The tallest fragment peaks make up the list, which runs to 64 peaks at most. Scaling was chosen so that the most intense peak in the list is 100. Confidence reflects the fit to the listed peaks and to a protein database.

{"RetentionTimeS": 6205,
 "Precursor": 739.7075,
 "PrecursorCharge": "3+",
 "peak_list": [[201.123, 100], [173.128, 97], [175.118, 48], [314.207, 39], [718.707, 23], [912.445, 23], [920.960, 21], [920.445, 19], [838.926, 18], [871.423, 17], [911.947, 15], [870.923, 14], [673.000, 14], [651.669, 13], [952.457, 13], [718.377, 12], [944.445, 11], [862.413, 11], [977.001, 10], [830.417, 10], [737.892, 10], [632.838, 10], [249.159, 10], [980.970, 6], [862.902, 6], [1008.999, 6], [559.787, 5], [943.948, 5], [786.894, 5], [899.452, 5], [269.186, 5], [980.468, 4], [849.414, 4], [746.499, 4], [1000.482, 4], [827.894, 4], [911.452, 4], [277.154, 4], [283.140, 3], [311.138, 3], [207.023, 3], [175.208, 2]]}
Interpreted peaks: no ion series assigned
Interpretation: no reliable match
Observed mass: 2216.101 Da

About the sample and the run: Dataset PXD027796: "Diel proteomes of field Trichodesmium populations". The sample: organism: Trichodesmium; material: colonies of mixed morphology; setting: open ocean surface, subtropical Atlantic; extract: SDS protein extract, tryptic digest. Proteins were subjected to digestion with trypsin. The instrument in this experiment was Q Exactive HF.